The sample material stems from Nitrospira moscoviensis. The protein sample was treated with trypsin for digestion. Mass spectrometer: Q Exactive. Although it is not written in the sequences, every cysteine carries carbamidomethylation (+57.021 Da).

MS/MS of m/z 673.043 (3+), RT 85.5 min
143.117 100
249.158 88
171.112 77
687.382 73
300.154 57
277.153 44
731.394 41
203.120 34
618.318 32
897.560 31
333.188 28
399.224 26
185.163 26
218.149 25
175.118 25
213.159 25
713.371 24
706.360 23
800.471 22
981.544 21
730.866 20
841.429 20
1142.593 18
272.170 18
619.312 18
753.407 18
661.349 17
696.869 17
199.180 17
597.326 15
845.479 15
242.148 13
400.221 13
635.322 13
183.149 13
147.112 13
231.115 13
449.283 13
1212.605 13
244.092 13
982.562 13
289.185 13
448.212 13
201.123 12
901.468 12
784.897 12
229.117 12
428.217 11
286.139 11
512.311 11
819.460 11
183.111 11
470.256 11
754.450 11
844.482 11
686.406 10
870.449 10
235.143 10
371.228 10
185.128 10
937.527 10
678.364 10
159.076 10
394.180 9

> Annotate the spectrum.
147.11 y1 +K | 218.15 y2 +A | 289.19 y3 +A | 687.38 y7 | 800.47 y8 +L | 937.53 y9 +H | 597.33 y13 2+ | 661.35 y15 2+ +GA | 696.87 y16 2+ +A | 753.41 y17 2+ +I | 171.11 b2 +GI | 300.15 b3 +E | 399.22 b4 +V | 512.31 b5 +I | 201.12 y2-NH3 | 143.12 a2 | 371.23 a4 | 242.15 int. IAG

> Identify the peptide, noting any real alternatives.
GIEVIIAGAGGAAHLPGMLAAK (99%)
Likely also present: LYVADAGLACHLLGIDSAR, 3+, precursor 672.35. Ions: 175.12 y1 | 277.15 b2 | 333.19 y3 | 448.21 y4 | 618.32 y6 | 844.48 y8 | 981.54 y9 | 1212.61 y11